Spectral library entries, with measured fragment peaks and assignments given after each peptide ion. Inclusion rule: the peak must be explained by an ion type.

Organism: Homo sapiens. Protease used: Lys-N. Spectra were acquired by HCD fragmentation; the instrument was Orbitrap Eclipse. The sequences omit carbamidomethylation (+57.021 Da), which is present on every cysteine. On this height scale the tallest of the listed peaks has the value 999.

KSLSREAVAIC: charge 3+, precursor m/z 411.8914
129.113;23 <immonium R>
133.043;375 <immonium C(cam)>
171.113;22 <int AV>
179.048;999 <y1>
292.133;45 <y2>
351.199;16 <b6²⁺>
378.206;18 <b7-NH3²⁺>
386.718;67 <b7²⁺>
427.248;20 <b8-H2O²⁺>
436.253;133 <b8²⁺>
462.766;21 <b9-H2O²⁺>
463.266;29 <b9-NH3²⁺>
471.771;206 <b9²⁺>
755.411;24 <b7-NH3>
772.436;59 <b7>
854.474;21 <b8-NH3>
871.502;95 <b8>
914.537;126 <a9>
925.514;31 <b9-NH3>
942.536;349 <b9>
Assignment confidence: high

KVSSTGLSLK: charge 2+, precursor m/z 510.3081
129.102;936 <y1-H2O>
130.086;60 <y1-NH3>
147.112;132 <y1>
171.113;18 <int GL>
200.176;31 <a2>
210.160;37 <b2-H2O>
211.143;38 <b2-NH3>
228.170;60 <b2>
260.197;51 <y2>
315.203;13 <b3>
347.228;101 <y3>
359.191;13 <int STGL>
460.312;16 <y4>
501.305;53 <p-H2O²⁺>
501.795;153 <p-NH3²⁺>
517.335;44 <y5>
560.305;14 <b6>
618.378;65 <y6>
645.390;19 <a7>
673.381;37 <b7>
705.412;97 <y7>
742.405;41 <b8-H2O>
760.419;59 <b8>
774.435;65 <y8-H2O>
792.444;999 <y8>
845.504;19 <a9>
855.490;27 <b9-H2O>
873.500;54 <b9>
891.513;455 <y9>
Assignment confidence: high

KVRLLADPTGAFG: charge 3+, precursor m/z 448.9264
120.081;999 <immonium F>
159.076;11 <int TG>
171.113;36 <int PT-CO>
181.096;26 <int PT-H2O>
187.071;10 <int AD>
199.108;31 <int PT>
223.107;153 <y2>
238.118;23 <int PTG-H2O>
256.128;32 <int PTG>
296.125;14 <int DPT-H2O>
314.132;13 <int DPT>
327.166;17 <int PTGA>
389.747;13 <b7-H2O²⁺>
390.244;26 <b7-NH3²⁺>
398.755;105 <b7²⁺>
447.283;18 <b8²⁺>
488.799;50 <b9-H2O²⁺>
497.802;25 <b9²⁺>
517.310;74 <b10-H2O²⁺>
526.315;154 <b10²⁺>
552.829;24 <b11-H2O²⁺>
561.833;107 <b11²⁺>
610.434;15 <b5>
681.475;30 <b6>
778.490;33 <b7-H2O>
796.502;182 <b7>
1051.633;29 <b10>
Assignment confidence: high